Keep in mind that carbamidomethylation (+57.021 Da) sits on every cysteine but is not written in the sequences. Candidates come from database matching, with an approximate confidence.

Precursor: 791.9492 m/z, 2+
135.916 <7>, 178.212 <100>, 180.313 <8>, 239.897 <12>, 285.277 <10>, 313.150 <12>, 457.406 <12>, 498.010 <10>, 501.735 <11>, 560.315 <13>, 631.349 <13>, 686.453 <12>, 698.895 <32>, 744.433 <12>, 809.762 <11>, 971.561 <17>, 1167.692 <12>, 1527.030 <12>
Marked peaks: 560.32: y_5+, 631.35: y_6+ +A, 744.43: y_7+ +L, 971.56: y_9+ +QV, 698.90: y_13++, 313.15: int(PNT)
Rank 1: VSPNTLQVLASALNR 90%
Molecular formula: C68H119N21O22; Monoisotopic mass: 1581.8839 Da; Error: -0.0 ppm; Measured neutral mass: 1581.884 Da; Stretches of unproven order: V1-S2, P3-L6, Q7-V8, S11-R15

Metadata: Sample source (organism): Mycolicibacterium smegmatis. Recorded for this sample: material: cells; genotype: wild type (untagged); time: stationary phase (24 h); medium: Middlebrook 7H9 with 0.2% glycerol and 0.05% Tween 80; extract: anti-FLAG immunoprecipitation eluate. Proteolysis was carried out with trypsin. Instrument used: Orbitrap Fusion Lumos. Fragmentation used: HCD.